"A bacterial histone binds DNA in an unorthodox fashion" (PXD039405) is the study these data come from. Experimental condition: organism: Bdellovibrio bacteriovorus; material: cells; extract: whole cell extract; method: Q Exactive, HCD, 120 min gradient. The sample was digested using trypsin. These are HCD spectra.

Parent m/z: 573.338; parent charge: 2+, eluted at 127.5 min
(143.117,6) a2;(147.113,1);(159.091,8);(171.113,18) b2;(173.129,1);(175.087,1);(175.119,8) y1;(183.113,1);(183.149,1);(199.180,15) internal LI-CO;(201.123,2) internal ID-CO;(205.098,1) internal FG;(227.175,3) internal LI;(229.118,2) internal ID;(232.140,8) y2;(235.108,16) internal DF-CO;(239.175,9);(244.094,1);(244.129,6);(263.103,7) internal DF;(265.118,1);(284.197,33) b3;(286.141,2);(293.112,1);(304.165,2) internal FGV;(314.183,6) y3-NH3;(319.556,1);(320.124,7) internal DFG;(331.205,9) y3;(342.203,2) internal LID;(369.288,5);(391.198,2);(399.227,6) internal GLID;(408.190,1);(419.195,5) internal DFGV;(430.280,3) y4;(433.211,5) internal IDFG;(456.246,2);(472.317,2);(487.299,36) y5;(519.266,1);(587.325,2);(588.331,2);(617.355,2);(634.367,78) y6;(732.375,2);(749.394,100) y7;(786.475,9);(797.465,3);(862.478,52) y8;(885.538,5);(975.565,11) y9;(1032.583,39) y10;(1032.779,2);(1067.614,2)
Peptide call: IGLIDFGVVGR, probability 99%
Explained intensity: 86%
Measured neutral mass: 1144.661 Da
Order not fixed by the main ion series: none